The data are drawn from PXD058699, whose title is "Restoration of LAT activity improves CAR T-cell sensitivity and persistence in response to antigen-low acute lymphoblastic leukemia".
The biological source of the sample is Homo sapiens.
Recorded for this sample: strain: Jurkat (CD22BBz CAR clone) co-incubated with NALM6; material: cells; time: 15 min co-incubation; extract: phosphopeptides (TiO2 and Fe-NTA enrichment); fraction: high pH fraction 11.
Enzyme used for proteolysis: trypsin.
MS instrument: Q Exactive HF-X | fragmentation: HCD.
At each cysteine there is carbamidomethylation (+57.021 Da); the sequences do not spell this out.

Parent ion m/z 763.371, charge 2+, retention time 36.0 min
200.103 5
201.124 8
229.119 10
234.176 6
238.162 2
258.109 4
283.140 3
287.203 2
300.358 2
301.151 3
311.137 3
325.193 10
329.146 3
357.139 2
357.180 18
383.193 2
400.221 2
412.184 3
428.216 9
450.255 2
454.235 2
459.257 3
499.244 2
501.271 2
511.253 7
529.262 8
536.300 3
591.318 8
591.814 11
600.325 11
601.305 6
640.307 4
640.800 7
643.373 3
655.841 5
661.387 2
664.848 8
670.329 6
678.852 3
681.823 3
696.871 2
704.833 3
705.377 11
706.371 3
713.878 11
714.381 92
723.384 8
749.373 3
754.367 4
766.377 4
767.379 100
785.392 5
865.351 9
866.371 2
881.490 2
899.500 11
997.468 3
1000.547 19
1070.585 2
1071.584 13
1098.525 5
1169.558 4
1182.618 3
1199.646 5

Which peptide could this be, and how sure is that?
VEQATK(+4)PS(ph)FESGR(+6)
Probability correct: 99%
Runners-up: nothing close

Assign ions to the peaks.
  238.16 y2
  325.19 y3
  454.24 y4
  601.31 y5
  865.35 y7
  997.47 y8
  499.24 y8++
  1098.53 y9
  1169.56 y10
  229.12 b2
  357.18 b3
  428.22 b4
  529.26 b5
  661.39 b6
  670.33 y6-H3PO4
  767.38 y7-H3PO4
  899.50 y8-H3PO4
  450.26 y8-H3PO4++
  1000.55 y9-H3PO4
  1071.58 y10-H3PO4
  536.30 y10-H3PO4++
  1199.65 y11-H3PO4
  600.33 y11-H3PO4++
  640.31 y11-H2O++
  640.80 y11-NH3++
  664.85 y12-H3PO4++
  704.83 y12-H2O++
  511.25 b5-H2O
  643.37 b6-H2O
  201.12 a2
  400.22 a4
  501.27 a5
  714.38 prec-H3PO4++
  754.37 prec-H2O++
  200.10 QA internal
  234.18 TK(+4) internal
  258.11 EQ internal
  283.14 QAT-H2O internal
  301.15 QAT internal
  311.14 EQA-H2O internal
  329.15 EQA internal

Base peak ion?
At m/z 767.379: y7-H3PO4, corresponding to the last 7 residues (PSFESGR), charge 1+ after loss of phosphoric acid.

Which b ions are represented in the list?
b2, b3, b4, b5 and b6.

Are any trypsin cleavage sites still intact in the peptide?
None.

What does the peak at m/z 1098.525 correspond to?
m/z 1098.525 is identified as y9, representing the last 9 residues (TKPSFESGR), charge 1+.